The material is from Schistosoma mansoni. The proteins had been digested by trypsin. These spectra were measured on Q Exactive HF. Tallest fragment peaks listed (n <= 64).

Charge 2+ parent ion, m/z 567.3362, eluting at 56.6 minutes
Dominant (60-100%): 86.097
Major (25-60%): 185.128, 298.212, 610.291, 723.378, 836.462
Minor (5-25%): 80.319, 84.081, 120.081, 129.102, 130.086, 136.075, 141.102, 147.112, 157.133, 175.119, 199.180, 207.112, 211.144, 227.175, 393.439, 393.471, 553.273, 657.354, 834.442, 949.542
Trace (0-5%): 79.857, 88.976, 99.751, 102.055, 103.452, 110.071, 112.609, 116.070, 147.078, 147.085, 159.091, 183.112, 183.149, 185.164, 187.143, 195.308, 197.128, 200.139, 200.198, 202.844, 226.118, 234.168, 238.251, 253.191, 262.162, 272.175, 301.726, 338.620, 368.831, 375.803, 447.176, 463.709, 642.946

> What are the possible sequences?
ALILIGGYGTR - 0.99

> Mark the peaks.
86.10 (L/I immonium), 723.38 (y7), 836.46 (y8), 610.29 (y6), 185.13 (b2), 298.21 (b3), 157.13 (a2), 136.08 (Y immonium), 949.54 (y9), 199.18 (int. LI-CO), 227.18 (int. LI), 553.27 (y5), 175.12 (y1)

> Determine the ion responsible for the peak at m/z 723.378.
m/z 723.378 is identified as y7, representing the last 7 residues (IGGYGTR), charge 1+.

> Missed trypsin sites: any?
It has none.